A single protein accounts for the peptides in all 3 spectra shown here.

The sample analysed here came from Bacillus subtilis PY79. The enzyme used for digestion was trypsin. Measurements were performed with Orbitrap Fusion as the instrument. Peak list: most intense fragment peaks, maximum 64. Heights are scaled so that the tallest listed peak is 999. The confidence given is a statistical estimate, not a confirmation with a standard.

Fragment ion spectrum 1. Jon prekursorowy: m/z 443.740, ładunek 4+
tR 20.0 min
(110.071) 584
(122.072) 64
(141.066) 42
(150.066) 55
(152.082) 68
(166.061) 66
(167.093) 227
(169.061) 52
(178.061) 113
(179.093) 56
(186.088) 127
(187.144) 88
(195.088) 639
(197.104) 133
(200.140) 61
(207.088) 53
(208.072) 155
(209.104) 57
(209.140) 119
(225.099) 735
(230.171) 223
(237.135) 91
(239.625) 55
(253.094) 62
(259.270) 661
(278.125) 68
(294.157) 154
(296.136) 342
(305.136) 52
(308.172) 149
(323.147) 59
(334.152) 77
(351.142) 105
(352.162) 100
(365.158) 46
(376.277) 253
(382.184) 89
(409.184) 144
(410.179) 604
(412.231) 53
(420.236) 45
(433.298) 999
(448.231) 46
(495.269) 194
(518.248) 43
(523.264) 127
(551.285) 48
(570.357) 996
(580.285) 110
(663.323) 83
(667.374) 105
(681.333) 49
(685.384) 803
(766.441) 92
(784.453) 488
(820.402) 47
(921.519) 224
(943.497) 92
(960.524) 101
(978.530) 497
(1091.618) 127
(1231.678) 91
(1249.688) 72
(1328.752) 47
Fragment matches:
y1 +K[TMT6plex]	376.277
y2 +G	433.298
y3 +H	570.357
y4 +D	685.384
y5 +V	784.453
y6 +H	921.519
y7 +G	978.530
y8 +I	1091.618
y10 +GT	1249.688
b2 +SH	225.099
b3 +A	296.136
b4 +N	410.179
b5 +I	523.264
b6 +G	580.285
b7 +T	681.333
y4-18	667.374
y5-18	766.441
y7-18	960.524
y10-18	1231.678
b2-18	207.088
b3-18	278.125
b7-18	663.323
a2	197.104
a4	382.184
a5	495.269
GH-28 internal	167.093
AN internal	186.088
GH internal	195.088
HA internal	209.104
HV-28 internal	209.140
HV internal	237.135
DH internal	253.094
GHV internal	294.157
IGH internal	308.172
HAN internal	323.147
HVD internal	352.162
GHVD internal	409.184
immonium H	110.071
cleaved tag	230.171
Assignment: SHANIGTIGHVDHGK[TMT6plex]
Assignment confidence: 0.99

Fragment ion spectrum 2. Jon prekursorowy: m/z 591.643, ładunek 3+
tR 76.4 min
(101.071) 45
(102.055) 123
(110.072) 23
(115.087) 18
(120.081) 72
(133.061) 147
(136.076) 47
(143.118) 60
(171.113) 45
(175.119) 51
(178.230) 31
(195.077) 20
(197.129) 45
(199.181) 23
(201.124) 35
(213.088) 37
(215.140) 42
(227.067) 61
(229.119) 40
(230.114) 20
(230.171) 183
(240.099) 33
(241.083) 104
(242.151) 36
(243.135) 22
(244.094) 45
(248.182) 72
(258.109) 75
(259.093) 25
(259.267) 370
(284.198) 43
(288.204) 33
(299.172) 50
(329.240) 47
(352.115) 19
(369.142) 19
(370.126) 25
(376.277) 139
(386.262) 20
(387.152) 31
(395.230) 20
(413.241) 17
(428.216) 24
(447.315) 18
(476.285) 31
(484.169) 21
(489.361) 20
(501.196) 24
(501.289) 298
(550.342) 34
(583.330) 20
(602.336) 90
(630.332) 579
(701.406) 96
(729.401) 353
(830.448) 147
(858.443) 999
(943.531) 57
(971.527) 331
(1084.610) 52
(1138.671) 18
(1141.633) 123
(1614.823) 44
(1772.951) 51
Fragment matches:
y1 +N	133.061
b1 +[TMT6plex]-V	329.240
b2 +G	386.262
b3 +D	501.289
b4 +E	630.332
b5 +V	729.401
b6 +E	858.443
b7 +I	971.527
b8 +I	1084.610
b9 +G	1141.633
y2-18	244.094
y4-18	501.196
a4	602.336
a5	701.406
a6	830.448
a7	943.531
IG-28 internal	143.118
IG internal	171.113
EV-28 internal	201.124
EI-28 internal	215.140
EV internal	229.119
QE-28 internal	230.114
QE-18 internal	240.099
EE-18 internal	241.083
LQ internal	242.151
EI internal	243.135
QE internal	258.109
EE internal	259.093
IIG internal	284.198
GLQ internal	299.172
QEE-18 internal	369.142
QEE internal	387.152
EIIG internal	413.241
GLQE internal	428.216
immonium Q	101.071
immonium E	102.055
cleaved tag	230.171
Assignment: [TMT6plex]-VGDEVEIIGLQEEN
Assignment confidence: 0.99

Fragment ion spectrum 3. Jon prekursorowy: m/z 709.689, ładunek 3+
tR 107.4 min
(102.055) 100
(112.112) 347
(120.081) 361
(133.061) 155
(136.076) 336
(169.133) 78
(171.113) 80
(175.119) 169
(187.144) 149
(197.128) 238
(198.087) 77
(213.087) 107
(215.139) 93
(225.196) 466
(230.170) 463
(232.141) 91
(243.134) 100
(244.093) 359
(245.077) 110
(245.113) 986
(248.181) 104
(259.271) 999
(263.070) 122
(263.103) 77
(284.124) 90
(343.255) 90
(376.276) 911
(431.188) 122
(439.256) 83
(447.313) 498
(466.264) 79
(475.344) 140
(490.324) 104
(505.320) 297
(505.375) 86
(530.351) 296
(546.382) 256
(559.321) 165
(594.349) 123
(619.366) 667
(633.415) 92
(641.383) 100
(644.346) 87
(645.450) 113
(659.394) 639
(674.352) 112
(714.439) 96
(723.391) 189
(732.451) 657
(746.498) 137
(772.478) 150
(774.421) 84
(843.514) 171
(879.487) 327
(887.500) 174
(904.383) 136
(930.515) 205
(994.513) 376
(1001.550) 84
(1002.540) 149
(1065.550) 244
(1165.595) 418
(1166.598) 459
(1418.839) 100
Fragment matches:
y2 +PE	245.113
b1 +[TMT6plex]-I	343.255
b2 +F	490.324
b3 +E	619.366
b4 +L	732.451
b5 +M[Oxidation]	879.487
b6 +D	994.513
b7 +A	1065.550
b4-18	714.439
b6-64	930.515
b7-64	1001.550
immonium E	102.055
immonium F	120.081
immonium Y	136.076
cleaved tag	230.170
Assignment: [TMT6plex]-IFELM[Oxidation]DAVDEYIPTPE
Assignment confidence: 0.99

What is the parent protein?
Elongation factor Tu (tuf, P33166).

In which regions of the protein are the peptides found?
SHANIGTIGHVDHGK (11-25), IFELMDAVDEYIPTPE (190-205), VGDEVEIIGLQEEN (240-253).

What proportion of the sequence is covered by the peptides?
11% coverage, from 45 of 396 residues.